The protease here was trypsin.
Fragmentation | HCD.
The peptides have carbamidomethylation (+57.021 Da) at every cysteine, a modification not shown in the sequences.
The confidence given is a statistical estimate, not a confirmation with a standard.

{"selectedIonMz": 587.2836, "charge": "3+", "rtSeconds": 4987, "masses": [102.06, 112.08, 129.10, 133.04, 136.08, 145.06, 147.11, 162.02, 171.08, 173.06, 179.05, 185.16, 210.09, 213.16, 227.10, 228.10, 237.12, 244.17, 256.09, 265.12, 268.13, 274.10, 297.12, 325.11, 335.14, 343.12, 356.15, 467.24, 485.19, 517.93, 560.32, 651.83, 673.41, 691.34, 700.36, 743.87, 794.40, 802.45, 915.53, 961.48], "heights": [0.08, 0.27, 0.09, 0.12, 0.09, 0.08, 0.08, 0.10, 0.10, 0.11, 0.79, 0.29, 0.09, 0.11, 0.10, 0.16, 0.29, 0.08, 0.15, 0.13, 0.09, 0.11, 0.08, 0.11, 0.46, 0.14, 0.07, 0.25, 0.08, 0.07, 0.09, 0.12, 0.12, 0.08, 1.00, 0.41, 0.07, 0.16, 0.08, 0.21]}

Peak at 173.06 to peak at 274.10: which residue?
The spacing of 101.04 matches threonine (T), whose residue mass is 101.05.

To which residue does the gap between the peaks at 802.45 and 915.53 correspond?
It works out to 113.08, which fits leucine or isoleucine (L/I) (residue mass 113.08).

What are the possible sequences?
- DGTSPEEEIEIERQK | very high

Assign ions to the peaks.
imm(E) (102.06) | y1-18 (129.10) | a2 (145.06) | y1 (147.11) | b2 (173.06) | b3-18 (256.09) | b3 (274.10) | b4-18 (343.12) | internal PEE (356.15) | internal PEEE (485.19) | y4 (560.32) | y10^2 (651.83) | y11^2 (700.36) | y12^2 (743.87) | y13^2 (794.40) | y6 (802.45) | y7 (915.53)

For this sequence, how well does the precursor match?
The theoretical value, m/z 587.2830, yields a relative error of +1.0 ppm.

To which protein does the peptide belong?
ESF1 homolog (ESF1, Q9H501), residues 691 to 705.